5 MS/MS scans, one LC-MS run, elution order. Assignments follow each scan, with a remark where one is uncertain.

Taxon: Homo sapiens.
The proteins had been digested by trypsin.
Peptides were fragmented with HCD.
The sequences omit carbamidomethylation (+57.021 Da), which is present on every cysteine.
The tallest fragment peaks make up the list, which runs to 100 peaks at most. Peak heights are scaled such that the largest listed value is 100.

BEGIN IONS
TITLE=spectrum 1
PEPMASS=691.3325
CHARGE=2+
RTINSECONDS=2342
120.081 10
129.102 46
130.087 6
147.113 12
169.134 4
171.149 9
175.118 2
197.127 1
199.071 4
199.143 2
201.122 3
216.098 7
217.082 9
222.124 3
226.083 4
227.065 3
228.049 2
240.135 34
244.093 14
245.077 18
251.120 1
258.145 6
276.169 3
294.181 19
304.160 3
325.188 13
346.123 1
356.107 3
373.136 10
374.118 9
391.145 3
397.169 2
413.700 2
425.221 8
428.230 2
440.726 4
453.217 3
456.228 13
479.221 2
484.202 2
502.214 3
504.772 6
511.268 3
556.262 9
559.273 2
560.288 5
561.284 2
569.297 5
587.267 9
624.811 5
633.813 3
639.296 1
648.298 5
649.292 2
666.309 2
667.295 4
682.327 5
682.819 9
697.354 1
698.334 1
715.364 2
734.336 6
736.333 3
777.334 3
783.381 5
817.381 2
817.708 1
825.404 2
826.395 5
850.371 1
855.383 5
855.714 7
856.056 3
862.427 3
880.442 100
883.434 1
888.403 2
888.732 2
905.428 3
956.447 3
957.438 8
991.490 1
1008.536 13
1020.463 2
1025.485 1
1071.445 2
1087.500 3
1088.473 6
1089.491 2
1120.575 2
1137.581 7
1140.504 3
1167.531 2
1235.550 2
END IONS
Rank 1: N(+0.98)EEKPVQMMFK
Match confidence: 99%
Cleavages seen: 9 of 10
Protein: Serpin B6 (SERPINB6, P35237)
Fragment ions: 147.113 y1+, 294.181 y2+, 425.221 y3+, 556.262 y4+, 880.442 y7+, 440.726 y7++, 1008.536 y8+, 504.772 y8++, 1137.581 y9+, 569.297 y9++, 633.813 y10++, 245.077 b2+, 374.118 b3+, 502.214 b4+, 698.334 b6+, 826.395 b7+, 413.700 b7++, 957.438 b8+, 479.221 b8++, 1088.473 b9+, 1235.550 b10+, 129.102 y1-H2O+, 130.087 y1-NH3+, 276.169 y2-H2O+, 667.295 y5-NH3+, 560.288 y9-H2O++, 624.811 y10-H2O++, 227.065 b2-H2O+, 228.049 b2-NH3+, 356.107 b3-H2O+, 484.202 b4-H2O+, 1071.445 b9-NH3+, 217.082 a2+, 346.123 a3+, 682.327 parent-H2O++, 682.819 parent-NH3++, 169.134 int PV-CO, 197.127 int PV, 240.135 int EK-H2O, 258.145 int EK, 325.188 int PVQ, 391.145 int QMM, 456.228 int PVQM, 587.267 int PVQMM, 734.336 int PVQMMF, 120.081 imm(F)

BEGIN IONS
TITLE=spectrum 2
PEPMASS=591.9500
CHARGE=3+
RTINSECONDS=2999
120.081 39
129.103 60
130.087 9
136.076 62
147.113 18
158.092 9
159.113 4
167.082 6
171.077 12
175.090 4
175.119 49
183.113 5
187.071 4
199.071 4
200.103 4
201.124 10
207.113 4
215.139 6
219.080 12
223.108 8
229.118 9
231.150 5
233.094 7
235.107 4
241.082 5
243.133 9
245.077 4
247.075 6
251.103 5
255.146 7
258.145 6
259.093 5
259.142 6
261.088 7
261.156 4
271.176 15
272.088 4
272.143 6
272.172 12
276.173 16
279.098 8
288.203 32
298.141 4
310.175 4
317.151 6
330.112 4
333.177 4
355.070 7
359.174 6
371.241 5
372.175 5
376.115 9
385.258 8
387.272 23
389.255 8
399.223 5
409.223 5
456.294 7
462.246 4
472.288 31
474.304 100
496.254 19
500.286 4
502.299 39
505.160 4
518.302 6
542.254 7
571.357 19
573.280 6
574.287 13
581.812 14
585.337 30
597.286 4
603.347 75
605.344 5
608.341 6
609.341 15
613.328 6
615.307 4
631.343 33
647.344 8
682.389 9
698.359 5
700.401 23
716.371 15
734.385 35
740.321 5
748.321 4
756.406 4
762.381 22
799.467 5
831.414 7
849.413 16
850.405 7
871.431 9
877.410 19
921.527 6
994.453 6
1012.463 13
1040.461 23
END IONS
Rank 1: FKLQ(+0.98)EDYDMESVLR
Match confidence: 99%
Cleavages seen: 11 of 13
Protein: Serpin B9 (SERPINB9, P50453)
Fragment ions: 175.119 y1+, 288.203 y2+, 387.272 y3+, 474.304 y4+, 603.347 y5+, 734.385 y6+, 849.413 y7+, 276.173 b2+, 389.255 b3+, 518.302 b4+, 647.344 b5+, 1040.461 b8+, 158.092 y1-NH3+, 271.176 y2-NH3+, 456.294 y4-H2O+, 585.337 y5-H2O+, 716.371 y6-H2O+, 831.414 y7-H2O+, 259.142 b2-NH3+, 371.241 b3-H2O+, 500.286 b4-H2O+, 1012.463 a8+, 215.139 int LQ(+0.98)-CO, 219.080 int DM-CO, 241.082 int Q(+0.98)E-H2O, 243.133 int LQ(+0.98), 245.077 int ED, 247.075 int DM, 251.103 int DY-CO, 259.093 int Q(+0.98)E, 279.098 int DY, 372.175 int LQ(+0.98)E, 376.115 int DME, 120.081 imm(F), 136.076 imm(Y)

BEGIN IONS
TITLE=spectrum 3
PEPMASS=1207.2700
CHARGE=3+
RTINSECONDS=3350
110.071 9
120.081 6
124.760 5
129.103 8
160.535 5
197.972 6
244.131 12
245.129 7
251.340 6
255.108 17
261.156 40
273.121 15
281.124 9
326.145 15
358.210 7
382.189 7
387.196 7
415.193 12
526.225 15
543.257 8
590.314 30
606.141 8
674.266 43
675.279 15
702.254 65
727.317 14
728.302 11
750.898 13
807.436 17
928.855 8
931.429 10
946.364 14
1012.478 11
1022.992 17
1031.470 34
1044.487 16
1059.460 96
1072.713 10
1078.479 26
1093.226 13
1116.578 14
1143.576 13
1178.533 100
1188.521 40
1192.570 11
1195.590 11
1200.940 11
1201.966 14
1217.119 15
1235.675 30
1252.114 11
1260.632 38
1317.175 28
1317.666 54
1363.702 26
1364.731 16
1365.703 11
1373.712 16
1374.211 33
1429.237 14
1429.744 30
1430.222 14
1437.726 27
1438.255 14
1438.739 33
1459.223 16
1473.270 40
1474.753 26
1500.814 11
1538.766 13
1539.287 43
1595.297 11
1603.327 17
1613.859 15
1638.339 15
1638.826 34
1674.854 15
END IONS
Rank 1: GNTAAQMAQILSFNKSGGGGDIHQGFQSLLTEVNK via the M+1 peak
Match confidence: 65%
Other candidates: GNTAAQ(+0.98)MAQILSFNKSGGGGDIHQGFQSLLTEVNK - 20%; GNTAAQMAQ(+0.98)ILSFNKSGGGGDIHQGFQSLLTEVNK - 5%
Protein: Serpin B6 (SERPINB6, P35237)
Fragment ions (first sequence): 261.156 y2+, 590.314 y5+, 1235.675 y11+, 1363.702 y12+, 750.898 y13++, 1613.859 y14+, 807.436 y14++, 1143.576 y22++, 1217.119 y23++, 1260.632 y24++, 1317.175 y25++, 1373.712 y26++, 1437.726 y27++, 1473.270 y28++, 1538.766 y29++, 1638.339 y31++, 273.121 b3+, 415.193 b5+, 543.257 b6+, 1192.570 b24++, 129.103 y1-H2O+, 244.131 y2-NH3+, 1252.114 y24-NH3++, 1364.731 y26-H2O++, 1429.237 y27-NH3++, 255.108 b3-H2O+, 326.145 b4-H2O+, 526.225 b6-NH3+, 727.317 b8-H2O+, 728.302 b8-NH3+, 245.129 a3+, 387.196 a5+, 1200.940 parent-H2O+++, 110.071 imm(H), 120.081 imm(F), 1317.666 y25++ isotope, 1374.211 y26++ isotope, 1429.744 y27-NH3++ isotope

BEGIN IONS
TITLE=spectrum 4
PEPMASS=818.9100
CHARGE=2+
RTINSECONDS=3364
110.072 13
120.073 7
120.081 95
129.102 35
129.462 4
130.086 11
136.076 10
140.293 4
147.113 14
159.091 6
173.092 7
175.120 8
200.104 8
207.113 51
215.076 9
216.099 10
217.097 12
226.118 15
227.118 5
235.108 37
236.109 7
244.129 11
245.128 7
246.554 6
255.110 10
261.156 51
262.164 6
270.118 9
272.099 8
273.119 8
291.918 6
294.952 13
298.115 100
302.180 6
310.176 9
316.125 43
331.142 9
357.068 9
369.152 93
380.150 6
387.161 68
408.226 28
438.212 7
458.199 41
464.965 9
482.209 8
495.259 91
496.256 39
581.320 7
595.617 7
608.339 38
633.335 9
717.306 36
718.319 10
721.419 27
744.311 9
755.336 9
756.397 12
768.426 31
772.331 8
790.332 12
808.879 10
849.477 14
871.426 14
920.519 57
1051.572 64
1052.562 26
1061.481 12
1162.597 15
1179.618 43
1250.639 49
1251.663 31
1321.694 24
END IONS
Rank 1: (+43.01)-GNTAAQMAQILSFNK
Match confidence: 99%
Cleavages seen: 13 of 14
Protein: Serpin B6 (SERPINB6, P35237)
Fragment ions: 147.113 y1+, 261.156 y2+, 408.226 y3+, 495.259 y4+, 608.339 y5+, 721.419 y6+, 849.477 y7+, 920.519 y8+, 1051.572 y9+, 1179.618 y10+, 1250.639 y11+, 1321.694 y12+, 215.076 b2+, 316.125 b3+, 387.161 b4+, 458.199 b5+, 717.306 b7+, 129.102 y1-H2O+, 130.086 y1-NH3+, 244.129 y2-NH3+, 1162.597 y10-NH3+, 298.115 b3-H2O+, 369.152 b4-H2O+, 173.092 int TA, 200.104 int AQ, 207.113 int SF-CO, 216.099 int NT, 217.097 int SF-H2O, 235.108 int SF, 331.142 int AQM, 120.081 imm(F)

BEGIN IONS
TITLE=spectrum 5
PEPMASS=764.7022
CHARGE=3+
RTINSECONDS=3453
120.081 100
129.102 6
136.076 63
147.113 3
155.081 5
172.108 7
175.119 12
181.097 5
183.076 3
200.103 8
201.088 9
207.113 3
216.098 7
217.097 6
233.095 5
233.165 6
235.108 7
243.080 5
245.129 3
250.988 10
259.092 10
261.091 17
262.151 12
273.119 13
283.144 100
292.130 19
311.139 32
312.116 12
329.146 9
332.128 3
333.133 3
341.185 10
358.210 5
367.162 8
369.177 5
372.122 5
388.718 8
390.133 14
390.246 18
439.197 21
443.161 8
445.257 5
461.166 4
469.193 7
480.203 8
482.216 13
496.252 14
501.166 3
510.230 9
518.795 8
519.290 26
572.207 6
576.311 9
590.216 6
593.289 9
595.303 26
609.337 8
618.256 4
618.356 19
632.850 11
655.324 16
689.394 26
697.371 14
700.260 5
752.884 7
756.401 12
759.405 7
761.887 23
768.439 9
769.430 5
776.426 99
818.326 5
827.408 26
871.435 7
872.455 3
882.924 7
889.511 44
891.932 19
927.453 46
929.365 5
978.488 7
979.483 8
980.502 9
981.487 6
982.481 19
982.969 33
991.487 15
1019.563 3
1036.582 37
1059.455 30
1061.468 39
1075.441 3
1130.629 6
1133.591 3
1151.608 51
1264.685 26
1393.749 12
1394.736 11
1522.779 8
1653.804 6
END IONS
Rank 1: FYQAEMEELDFISAVEKSR
Match confidence: 99%
Cleavages seen: 17 of 18
Protein: Serpin B6 (SERPINB6, P35237)
Fragment ions: 175.119 y1+, 262.151 y2+, 390.246 y3+, 519.290 y4+, 618.356 y5+, 689.394 y6+, 776.426 y7+, 388.718 y7++, 889.511 y8+, 445.257 y8++, 1036.582 y9+, 518.795 y9++, 1151.608 y10+, 576.311 y10++, 1264.685 y11+, 632.850 y11++, 1393.749 y12+, 697.371 y12++, 1522.779 y13+, 761.887 y13++, 1653.804 y14+, 827.408 y14++, 891.932 y15++, 927.453 y16++, 991.487 y17++, 311.139 b2+, 439.197 b3+, 510.230 b4+, 245.129 y2-NH3+, 759.405 y7-NH3+, 1019.563 y9-NH3+, 1133.591 y10-H2O+, 752.884 y13-H2O++, 882.924 y15-H2O++, 982.481 y17-H2O++, 982.969 y17-NH3++, 283.144 a2+, 172.108 int QA-CO, 183.076 int AE-H2O, 200.103 int QA, 201.088 int AE, 233.095 int EM-CO, 243.080 int EM-H2O, 259.092 int EE, 261.091 int EM, 292.130 int YQ, 329.146 int QAE, 332.128 int AEM, 372.122 int EME-H2O, 390.133 int EME, 120.081 imm(F), 136.076 imm(Y)